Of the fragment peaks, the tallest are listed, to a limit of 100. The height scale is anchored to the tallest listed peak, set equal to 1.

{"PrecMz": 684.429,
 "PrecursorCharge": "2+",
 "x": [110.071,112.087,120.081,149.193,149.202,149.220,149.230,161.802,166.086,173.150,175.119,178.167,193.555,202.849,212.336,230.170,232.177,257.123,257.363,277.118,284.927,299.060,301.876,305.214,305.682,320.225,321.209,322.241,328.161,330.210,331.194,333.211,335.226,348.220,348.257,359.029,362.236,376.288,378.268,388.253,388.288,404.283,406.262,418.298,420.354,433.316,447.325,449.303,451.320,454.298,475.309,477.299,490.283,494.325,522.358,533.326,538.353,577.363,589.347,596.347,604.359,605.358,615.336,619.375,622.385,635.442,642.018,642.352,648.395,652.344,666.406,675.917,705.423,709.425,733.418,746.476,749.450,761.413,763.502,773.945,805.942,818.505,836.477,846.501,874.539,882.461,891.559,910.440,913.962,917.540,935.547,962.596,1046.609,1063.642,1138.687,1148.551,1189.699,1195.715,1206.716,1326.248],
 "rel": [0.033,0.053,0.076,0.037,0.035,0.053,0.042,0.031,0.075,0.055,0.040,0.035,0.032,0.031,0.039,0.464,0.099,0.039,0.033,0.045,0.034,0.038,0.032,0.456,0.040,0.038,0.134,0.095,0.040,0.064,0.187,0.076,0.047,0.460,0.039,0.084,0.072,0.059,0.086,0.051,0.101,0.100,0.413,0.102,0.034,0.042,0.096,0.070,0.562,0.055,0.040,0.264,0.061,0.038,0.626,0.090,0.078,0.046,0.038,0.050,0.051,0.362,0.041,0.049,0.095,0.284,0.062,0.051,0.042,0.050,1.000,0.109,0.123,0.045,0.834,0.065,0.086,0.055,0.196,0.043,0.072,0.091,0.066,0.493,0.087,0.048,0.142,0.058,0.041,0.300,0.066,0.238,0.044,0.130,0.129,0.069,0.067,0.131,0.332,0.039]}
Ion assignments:
451.320 y1 +K[+304.2071]
522.358 y2 +A
635.442 y3 +I
763.502 y4 +Q
891.559 y5 +Q
962.596 y6 +A
406.262 b1 +[+304.2071]-T
477.299 b2 +A
605.358 b3 +Q
733.418 b4 +Q
846.501 b5 +I
917.540 b6 +A
746.476 y4-NH3
874.539 y5-NH3
378.268 a1
449.303 a2
577.363 a3
705.423 a4
818.505 a5
675.917 precursor-NH3²⁺
257.123 internal-QQ
328.161 internal-AQQ
305.214 intact tag
Possible peptides: {"[+304.2071]-TAQQIAK[+304.2071]": 0.99}
PTMs: a TMTpro tag on the N-terminus and a TMTpro tag on K7
Backbone bonds with an ion: 6 of 6

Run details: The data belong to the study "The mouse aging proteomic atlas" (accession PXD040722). organism=Mus musculus. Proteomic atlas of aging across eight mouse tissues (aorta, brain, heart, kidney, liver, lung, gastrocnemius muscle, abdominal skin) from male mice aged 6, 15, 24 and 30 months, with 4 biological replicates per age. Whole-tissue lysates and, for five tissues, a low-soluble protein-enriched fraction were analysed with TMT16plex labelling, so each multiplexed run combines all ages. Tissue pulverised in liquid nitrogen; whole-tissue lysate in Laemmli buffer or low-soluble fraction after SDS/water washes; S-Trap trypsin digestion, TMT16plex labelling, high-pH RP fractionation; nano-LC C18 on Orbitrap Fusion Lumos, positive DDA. Experimental condition: strain: C57BL/6J; genotype: wild type; mixed in run: ages 6, 15, 24 and 30 months. Enzyme used for proteolysis: trypsin. Instrument of acquisition: Orbitrap Fusion Lumos.